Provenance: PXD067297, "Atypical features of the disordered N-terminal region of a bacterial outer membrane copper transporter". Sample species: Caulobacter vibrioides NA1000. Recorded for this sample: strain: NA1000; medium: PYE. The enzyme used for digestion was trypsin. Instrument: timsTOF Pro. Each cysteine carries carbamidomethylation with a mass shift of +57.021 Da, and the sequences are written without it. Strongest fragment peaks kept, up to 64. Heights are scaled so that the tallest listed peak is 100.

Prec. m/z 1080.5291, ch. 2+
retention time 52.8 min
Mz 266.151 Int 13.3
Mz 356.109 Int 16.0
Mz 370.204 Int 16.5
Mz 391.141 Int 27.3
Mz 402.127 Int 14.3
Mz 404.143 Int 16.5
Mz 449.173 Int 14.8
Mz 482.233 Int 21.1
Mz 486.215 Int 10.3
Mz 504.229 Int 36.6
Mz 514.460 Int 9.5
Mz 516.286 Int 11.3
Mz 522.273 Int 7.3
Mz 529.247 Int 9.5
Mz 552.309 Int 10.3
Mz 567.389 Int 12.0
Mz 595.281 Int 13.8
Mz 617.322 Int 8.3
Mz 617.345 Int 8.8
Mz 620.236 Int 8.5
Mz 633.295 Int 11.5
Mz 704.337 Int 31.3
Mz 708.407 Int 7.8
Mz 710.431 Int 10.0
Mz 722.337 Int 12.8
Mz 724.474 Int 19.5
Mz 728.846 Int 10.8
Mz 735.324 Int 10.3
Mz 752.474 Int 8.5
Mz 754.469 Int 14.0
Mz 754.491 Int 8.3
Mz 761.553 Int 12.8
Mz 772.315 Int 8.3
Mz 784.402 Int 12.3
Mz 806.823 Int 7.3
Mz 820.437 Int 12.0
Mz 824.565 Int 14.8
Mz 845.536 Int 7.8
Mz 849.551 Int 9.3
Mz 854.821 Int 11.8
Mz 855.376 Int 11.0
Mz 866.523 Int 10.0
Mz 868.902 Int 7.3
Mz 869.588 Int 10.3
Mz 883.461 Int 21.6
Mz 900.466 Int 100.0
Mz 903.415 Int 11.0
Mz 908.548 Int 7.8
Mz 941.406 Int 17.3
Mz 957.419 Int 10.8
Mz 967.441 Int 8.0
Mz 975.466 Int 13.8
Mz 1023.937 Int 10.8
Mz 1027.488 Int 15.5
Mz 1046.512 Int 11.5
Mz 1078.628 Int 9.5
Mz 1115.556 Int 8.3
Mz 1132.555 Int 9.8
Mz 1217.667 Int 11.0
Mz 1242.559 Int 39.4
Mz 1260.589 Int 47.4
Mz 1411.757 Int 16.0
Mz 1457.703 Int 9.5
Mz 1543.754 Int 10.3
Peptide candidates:
  GLGNADFDLAASQPVSIIQDE, 0.90
Theoretical neutral mass: 2159.0382 Da
Mass error: +2.5 ppm
Explained intensity: 38%
Protein match: TonB-dependent receptor (CCNA_02048, A0A0H3C9P0)
Protein positions: 104-124
Species: Caulobacter vibrioides
Observed mass: 2159.044 Da
Cleavage: one end was not made by the enzyme
Peak labels:
391.141  y3
486.215  y4-H2O
504.229  y4
617.322  y5
704.337  y6
772.315  b8-H2O
900.466  y8
903.415  b9
957.419  b10-NH3
1027.488  b11-H2O
1115.556  y10
1242.559  b13-H2O
1260.589  b13
1543.754  b16